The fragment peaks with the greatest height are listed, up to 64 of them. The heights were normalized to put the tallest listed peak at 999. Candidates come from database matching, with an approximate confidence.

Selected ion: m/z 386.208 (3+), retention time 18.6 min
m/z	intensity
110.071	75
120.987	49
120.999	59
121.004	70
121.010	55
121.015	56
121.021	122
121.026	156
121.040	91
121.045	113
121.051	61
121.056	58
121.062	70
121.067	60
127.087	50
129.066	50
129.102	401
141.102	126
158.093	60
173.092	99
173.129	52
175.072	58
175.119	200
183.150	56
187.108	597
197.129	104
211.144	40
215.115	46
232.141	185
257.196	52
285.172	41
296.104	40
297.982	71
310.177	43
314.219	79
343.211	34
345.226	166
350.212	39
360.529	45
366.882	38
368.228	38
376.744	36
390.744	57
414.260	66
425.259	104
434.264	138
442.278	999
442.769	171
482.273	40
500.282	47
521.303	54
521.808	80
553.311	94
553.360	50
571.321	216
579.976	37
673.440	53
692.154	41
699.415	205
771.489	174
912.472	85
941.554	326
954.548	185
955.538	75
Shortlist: {"DSSSLNKHLR": "90%"}
Chemical formula: C47H81N17O17
Cleavages seen: 7 of 9
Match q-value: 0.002
Protein match: Zinc finger protein 64 (ZFP64, Q9NTW7)
Position in protein: 214-223
Species: Homo sapiens
Neutral mass: 1155.602 Da
Fragment ions:
110.071	75	H immonium
120.987	49	unknown
120.999	59	unknown
121.004	70	unknown
121.010	55	unknown
121.015	56	unknown
121.021	122	unknown
121.026	156	unknown
121.040	91	unknown
121.045	113	unknown
121.051	61	unknown
121.056	58	unknown
121.062	70	unknown
121.067	60	unknown
127.087	50	unknown
129.066	50	unknown
129.102	401	unknown
141.102	126	unknown
158.093	60	y1-NH3
173.092	99	unknown
173.129	52	unknown
175.072	58	a2
175.119	200	y1
183.150	56	unknown
187.108	597	unknown
197.129	104	unknown
211.144	40	unknown
215.115	46	unknown
232.141	185	unknown
257.196	52	unknown
285.172	41	unknown
296.104	40	unknown
297.982	71	unknown
310.177	43	unknown
314.219	79	unknown
343.211	34	unknown
345.226	166	unknown
350.212	39	unknown
360.529	45	unknown
366.882	38	unknown
368.228	38	unknown
376.744	36	unknown
390.744	57	y6²⁺
414.260	66	unknown
425.259	104	y3
434.264	138	y7²⁺
442.278	999	unknown
442.769	171	unknown
482.273	40	unknown
500.282	47	unknown
521.303	54	y9²⁺
521.808	80	unknown
553.311	94	unknown
553.360	50	y4
571.321	216	unknown
579.976	37	unknown
673.440	53	unknown
692.154	41	unknown
699.415	205	unknown
771.489	174	unknown
912.472	85	unknown
941.554	326	unknown
954.548	185	y8
955.538	75	unknown

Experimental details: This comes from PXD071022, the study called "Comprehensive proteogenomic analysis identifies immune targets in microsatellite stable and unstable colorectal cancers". The sample derives from Homo sapiens. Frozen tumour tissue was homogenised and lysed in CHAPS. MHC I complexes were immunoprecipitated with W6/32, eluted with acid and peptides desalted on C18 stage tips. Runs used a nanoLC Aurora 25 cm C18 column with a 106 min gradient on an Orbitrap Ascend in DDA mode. Peptides analyzed as is, no protease digest. MS instrument: Orbitrap Ascend.